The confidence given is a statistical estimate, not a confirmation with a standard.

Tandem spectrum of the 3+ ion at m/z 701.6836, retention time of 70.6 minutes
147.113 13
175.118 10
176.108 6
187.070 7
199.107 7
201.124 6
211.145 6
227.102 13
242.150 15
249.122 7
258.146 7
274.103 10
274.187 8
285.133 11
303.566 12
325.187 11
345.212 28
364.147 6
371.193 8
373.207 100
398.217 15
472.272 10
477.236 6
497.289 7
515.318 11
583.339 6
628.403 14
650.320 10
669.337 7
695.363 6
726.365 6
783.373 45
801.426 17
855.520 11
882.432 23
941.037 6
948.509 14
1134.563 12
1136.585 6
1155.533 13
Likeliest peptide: FHLVDGNVSGEFTDLVPEK
Match confidence: firm
Modified residues: none; Theoretical neutral mass: 2102.0320 Da; Precursor mass error: -1.5 ppm; Explained intensity: 65%; Protein: Activator of 90 kDa heat shock protein ATPase homolog 1 (AHSA1, Q3T0G3); Observed mass: 2102.029 Da; Order not shown by the fragments: F1-H2, D5-G6, G10-E11, T13-L15, P17-E18
Fragment matches: y(1) at 147.11, int(GE) at 187.07, int(PE-CO) at 199.11, int(PE) at 227.10, int(FT) at 249.12, y(2)-H2O at 258.15, int(SGE) at 274.10, b(2) at 285.13, int(FTD) at 364.15, y(3) at 373.21, b(3) at 398.22, y(4) at 472.27, int(FTDL) at 477.24, b(4) at 497.29, b(6) at 669.34, b(7) at 783.37, y(7) at 801.43, b(8) at 882.43, y(8) at 948.51, y(10) at 1134.56, b(11) at 1155.53

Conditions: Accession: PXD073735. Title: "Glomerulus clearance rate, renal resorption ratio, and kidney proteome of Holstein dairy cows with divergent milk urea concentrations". The specimen is from Bos taurus. Experimental condition: strain: German Holstein; material: kidney cortex and medulla; medium: total mixed ration, 15% crude protein. Proteolysis was carried out with trypsin. MS instrument: Q Exactive HF.